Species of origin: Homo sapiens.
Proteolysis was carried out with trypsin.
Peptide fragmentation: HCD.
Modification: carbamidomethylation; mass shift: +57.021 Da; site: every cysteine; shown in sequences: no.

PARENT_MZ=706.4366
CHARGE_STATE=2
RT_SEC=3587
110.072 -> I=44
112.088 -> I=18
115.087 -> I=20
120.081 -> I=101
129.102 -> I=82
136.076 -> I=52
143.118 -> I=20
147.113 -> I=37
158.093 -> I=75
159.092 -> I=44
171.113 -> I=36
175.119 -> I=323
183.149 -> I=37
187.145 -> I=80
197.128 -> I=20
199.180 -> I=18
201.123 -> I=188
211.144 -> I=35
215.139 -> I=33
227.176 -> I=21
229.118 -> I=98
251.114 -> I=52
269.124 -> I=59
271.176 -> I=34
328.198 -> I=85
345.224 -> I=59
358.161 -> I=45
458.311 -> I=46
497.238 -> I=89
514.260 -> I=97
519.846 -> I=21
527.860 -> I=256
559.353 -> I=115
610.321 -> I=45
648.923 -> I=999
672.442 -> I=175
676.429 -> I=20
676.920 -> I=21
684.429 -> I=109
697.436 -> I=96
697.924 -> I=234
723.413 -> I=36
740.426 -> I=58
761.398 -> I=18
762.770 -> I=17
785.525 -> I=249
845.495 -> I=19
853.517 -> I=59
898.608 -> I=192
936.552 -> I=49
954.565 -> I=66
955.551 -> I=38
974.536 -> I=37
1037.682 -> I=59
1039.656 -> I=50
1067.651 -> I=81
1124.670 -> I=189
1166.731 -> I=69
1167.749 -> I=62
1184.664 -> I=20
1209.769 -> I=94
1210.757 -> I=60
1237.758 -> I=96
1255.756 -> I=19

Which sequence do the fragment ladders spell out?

Precursor: m/z 706.4366; charge: 2+; neutral mass: 1410.859 Da.

The y-ion series, read from the C-terminus, with a start of 19.018 (water plus a proton):
y1 175.119: +156.101 = R
y3 345.224: +170.105 = maybe A + V, or G + L/I; order not shown
y4 458.311: +113.087 = L/I
y5 559.353: +101.042 = T
y6 672.442: +113.089 = L/I
y7 785.525: +113.083 = L/I
y8 898.608: +113.083 = L/I
Difference between MH+ and the last y ion: 513.26 = a gap that this step does not resolve

The b ladder begins at 1.007 (a proton) and is read from the N-terminus:
b2 229.118: +228.111 = maybe D + L/I, or E + V, or M + P; order not shown
b3 358.161: +129.043 = E
b4 514.260: +156.099 = R
b6 740.426: +226.166 = perhaps L/I + L/I
b7 853.517: +113.091 = L/I
b8 954.565: +101.048 = T
b9 1067.651: +113.086 = L/I
b10 1124.670: +57.019 = G
b11 1237.758: +113.088 = L/I
Final b -> MH+ less water: 156.10 = R

These singly charged ions give only part of the sequence: <228.111>ERLLLTLGLR. Leu and Ile weigh the same, so both are written L.

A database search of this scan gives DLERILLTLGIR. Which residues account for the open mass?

228.111: DL, 228.111 by calculation
Calculated mass 1410.856 Da; observed 1410.859 Da.

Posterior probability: 99%
Marked peaks: {"648.923": "y(11)²⁺", "175.119": "y(1)", "527.860": "y(9)²⁺", "785.525": "y(7)", "697.924": "p-NH3²⁺", "898.608": "y(8)", "1124.670": "b(10)", "201.123": "a(2)", "672.442": "y(6)", "559.353": "y(5)", "229.118": "b(2)", "514.260": "b(4)", "697.436": "p-H2O²⁺", "1237.758": "b(11)", "497.238": "b(4)-NH3", "328.198": "y(3)-NH3", "1067.651": "b(9)", "187.145": "internal LT-CO", "158.093": "y(1)-NH3", "1166.731": "y(10)-NH3", "954.565": "b(8)", "345.224": "y(3)", "1037.682": "y(9)-NH3", "853.517": "b(7)", "740.426": "b(6)", "1039.656": "a(9)", "936.552": "b(8)-H2O", "458.311": "y(4)", "610.321": "b(5)-NH3", "358.161": "b(3)", "171.113": "internal LG", "723.413": "b(6)-NH3", "271.176": "y(2)-NH3", "215.139": "internal LT", "227.176": "internal IL", "143.118": "internal LG-CO", "197.128": "internal LT-H2O", "199.180": "internal IL-CO", "112.088": "Imm-R-NH3"}